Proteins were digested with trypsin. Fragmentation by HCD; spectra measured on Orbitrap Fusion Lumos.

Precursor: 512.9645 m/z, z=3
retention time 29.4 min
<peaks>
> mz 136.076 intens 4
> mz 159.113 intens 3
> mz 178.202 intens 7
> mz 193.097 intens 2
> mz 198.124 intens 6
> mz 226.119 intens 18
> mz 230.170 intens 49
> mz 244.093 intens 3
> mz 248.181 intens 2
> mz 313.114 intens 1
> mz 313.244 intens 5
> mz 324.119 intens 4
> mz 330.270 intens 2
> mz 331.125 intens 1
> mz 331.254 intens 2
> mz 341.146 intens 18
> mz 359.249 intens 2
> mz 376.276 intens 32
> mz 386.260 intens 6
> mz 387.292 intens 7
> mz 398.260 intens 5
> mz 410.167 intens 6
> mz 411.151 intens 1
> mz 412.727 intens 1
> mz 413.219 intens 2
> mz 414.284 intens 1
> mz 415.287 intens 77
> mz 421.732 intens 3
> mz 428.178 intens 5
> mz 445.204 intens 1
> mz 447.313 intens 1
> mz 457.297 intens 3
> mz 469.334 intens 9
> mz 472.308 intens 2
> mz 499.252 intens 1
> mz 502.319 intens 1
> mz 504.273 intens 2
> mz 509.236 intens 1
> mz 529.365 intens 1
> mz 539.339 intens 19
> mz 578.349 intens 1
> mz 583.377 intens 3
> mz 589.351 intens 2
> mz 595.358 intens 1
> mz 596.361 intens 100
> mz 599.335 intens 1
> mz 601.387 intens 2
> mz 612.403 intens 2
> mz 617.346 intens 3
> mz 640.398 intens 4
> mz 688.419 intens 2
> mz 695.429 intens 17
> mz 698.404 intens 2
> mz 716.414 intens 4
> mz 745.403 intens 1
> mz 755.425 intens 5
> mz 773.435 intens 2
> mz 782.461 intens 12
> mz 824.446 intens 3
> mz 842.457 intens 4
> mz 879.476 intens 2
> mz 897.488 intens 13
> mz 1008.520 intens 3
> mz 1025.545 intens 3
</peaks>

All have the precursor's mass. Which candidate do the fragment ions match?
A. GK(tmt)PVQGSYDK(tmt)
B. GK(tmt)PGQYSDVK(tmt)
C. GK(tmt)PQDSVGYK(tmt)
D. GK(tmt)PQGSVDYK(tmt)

Option: C; peptide: GK(tmt)PQDSVGYK(tmt). The number of matched b and y ions is 3 for A, 3 for B, 12 for C and 6 for D.

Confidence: almost certain, 99%
Peak identities: y1 at 376.28; y2 at 539.34; y3 at 596.36; y4 at 695.43; y5 at 782.46; y6 at 897.49; y7 at 1025.55; b2 at 415.29; b4 at 640.40; b5 at 755.43; b6 at 842.46; b6(2+) at 421.73; y1-17 at 359.25; y3-18 at 578.35; y6-18 at 879.48; y7-17 at 1008.52; y7-18(2+) at 504.27; b2-17 at 398.26; b6-18 at 824.45; b6-18(2+) at 412.73; b6-17(2+) at 413.22; a2 at 387.29; a4 at 612.40; int PQ-28 at 198.12; int PQ at 226.12; int QD at 244.09; int QDS-18 at 313.11; int QDS at 331.13; int PQD at 341.15; int PQDS at 428.18; int K(tmt)PQ at 583.38; int K(tmt)PQD at 698.40; imm(Y) at 136.08; intact tag at 230.17